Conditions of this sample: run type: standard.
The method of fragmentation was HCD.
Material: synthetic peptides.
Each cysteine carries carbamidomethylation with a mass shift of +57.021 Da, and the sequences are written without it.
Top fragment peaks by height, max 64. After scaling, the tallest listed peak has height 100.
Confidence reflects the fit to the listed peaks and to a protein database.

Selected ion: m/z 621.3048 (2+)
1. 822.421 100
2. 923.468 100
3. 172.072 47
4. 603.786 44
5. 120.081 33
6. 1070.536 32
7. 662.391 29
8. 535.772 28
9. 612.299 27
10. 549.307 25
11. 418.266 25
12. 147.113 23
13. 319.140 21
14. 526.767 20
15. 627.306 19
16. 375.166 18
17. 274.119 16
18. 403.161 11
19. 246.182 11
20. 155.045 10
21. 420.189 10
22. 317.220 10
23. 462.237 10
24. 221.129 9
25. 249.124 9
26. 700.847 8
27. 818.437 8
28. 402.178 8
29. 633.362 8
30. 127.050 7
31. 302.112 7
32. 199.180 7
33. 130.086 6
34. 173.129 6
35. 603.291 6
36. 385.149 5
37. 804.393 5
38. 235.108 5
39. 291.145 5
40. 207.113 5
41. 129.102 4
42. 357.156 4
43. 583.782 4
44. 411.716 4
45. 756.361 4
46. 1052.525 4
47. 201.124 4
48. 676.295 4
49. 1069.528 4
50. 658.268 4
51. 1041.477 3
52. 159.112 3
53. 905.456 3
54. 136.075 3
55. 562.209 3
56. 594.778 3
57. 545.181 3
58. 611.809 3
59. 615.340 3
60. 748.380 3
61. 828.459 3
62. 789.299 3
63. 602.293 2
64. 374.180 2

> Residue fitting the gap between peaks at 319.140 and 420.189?
The difference is 101.049, which corresponds to threonine (T), residue mass 101.048.

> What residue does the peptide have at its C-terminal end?
That is lysine (K).

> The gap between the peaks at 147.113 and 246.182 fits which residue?
A difference of 99.069 is observed; it matches valine (V), residue mass 99.068.

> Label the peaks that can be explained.
147.113: y1+ +K; 246.182: y2+ +V; 317.220: y3+ +A; 418.266: y4+ +T; 549.307: y5+ +M; 662.391: y6+ +L; 822.421: y7+ +C; 411.716: y7++; 923.468: y8+ +T; 462.237: y8++; 1070.536: y9+ +F; 535.772: y9++; 172.072: b2+ +GN; 319.140: b3+ +F; 420.189: b4+ +T; 129.102: y1-H2O+; 130.086: y1-NH3+; 905.456: y8-H2O+; 1052.525: y9-H2O+; 526.767: y9-H2O++; 155.045: b2-NH3+; 302.112: b3-NH3+; 402.178: b4-H2O+; 403.161: b4-NH3+; 562.209: b5-H2O+; 291.145: a3+; 612.299: prec-H2O++; 221.129: internal FT-CO; 249.124: internal FT; 120.081: Imm-F

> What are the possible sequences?
GNFTCLMTAVK 0.99

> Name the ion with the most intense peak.
mz=822.421; ion=y7+; description=the last 7 residues (CLMTAVK), charge 1+

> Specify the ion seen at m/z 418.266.
At m/z 418.266 the ion is y4+, which denotes the last 4 residues (TAVK), charge 1+.

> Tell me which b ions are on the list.
b2, b3 and b4.